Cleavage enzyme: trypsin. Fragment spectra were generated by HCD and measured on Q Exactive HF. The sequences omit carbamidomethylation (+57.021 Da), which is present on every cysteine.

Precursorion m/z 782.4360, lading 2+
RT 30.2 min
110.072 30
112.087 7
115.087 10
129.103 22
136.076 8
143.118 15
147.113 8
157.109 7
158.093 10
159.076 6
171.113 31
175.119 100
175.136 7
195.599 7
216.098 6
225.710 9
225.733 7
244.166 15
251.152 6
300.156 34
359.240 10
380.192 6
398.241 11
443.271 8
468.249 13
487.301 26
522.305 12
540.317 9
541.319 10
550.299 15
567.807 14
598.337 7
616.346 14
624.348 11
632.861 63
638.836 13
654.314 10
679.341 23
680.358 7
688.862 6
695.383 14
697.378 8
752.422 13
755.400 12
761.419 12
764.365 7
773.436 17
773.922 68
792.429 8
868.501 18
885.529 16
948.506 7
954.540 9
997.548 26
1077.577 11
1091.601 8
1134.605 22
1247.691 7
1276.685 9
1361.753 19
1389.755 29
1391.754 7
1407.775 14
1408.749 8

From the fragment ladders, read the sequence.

Charge 2+ and m/z 782.4360 put the neutral mass of the precursor at 1562.857 Da.

Start at 19.018 (water plus a proton) and follow the y series from the C-terminus:
y1 175.119: +156.101 = R
y3 359.240: +184.121 = possibly A + L/I (order not shown)
y4 487.301: +128.061 = Q
y5 616.346: +129.045 = E
y7 885.529: +269.183 = possibly L/I + R (order not shown)
Spacing between the final y ion and MH+: 678.34 = a gap, not read here

b ladder from the N-terminus, baseline proton = 1.007:
b2 171.113: +170.106 = possibly A + V, or G + L/I (order not shown)
b3 300.156: +129.043 = E
b5 550.299: +250.143 = possibly H + L/I (order not shown)
b6 679.341: +129.042 = E
b7 792.429: +113.088 = L/I
b9 1077.577: +285.148 = possibly E + R, or V + W (order not shown)
b11 1276.685: +199.108 = possibly A + Q (order not shown)
b12 1389.755: +113.070 = L/I
Gap between the last b ion and the whole peptide (MH+, less water): 156.10 = R

Between the cleavages of b 792.429 and y 616.346, by the precursor mass: 156.10 = R
Between the cleavages of b 1276.685 and y 359.240, by the precursor mass: 71.05 = A

Putting the steps together: <170.106>E<250.143>ELREQALR. This is not a full sequence. Mass does not tell L from I, so L stands for either.

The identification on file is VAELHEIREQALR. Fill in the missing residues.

- VA: calculated 170.106, observed 170.106
- LH: calculated 250.143, observed 250.143
The whole peptide comes to 1562.853 Da, against 1562.857 measured.

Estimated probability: 99%
Annotated peaks:
- y1, 175.12
- parent-NH3++, 773.92
- y10++, 632.86
- b3, 300.16
- b2, 171.11
- immonium H, 110.07
- b12, 1389.76
- y8-NH3, 997.55
- y4, 487.30
- b6, 679.34
- y9-NH3, 1134.61
- a12, 1361.75
- y7-NH3, 868.50
- parent-H2O++, 773.44
- y7, 885.53
- b5, 550.30
- a2, 143.12
- y5, 616.35
- y9-NH3++, 567.81
- b12++, 695.38
- b11++, 638.84
- a5, 522.31
- y10-NH3++, 624.35
- b9, 1077.58
- y3, 359.24
- y1-NH3, 158.09
- b11, 1276.69
- y7++, 443.27
- b7, 792.43
- y11++, 697.38
- y10-NH3, 1247.69
- y5-H2O, 598.34
- immonium R-NH3, 112.09
- y1-H2O, 157.11
- y11-NH3++, 688.86
- LH internal, 251.15
- ELH internal, 380.19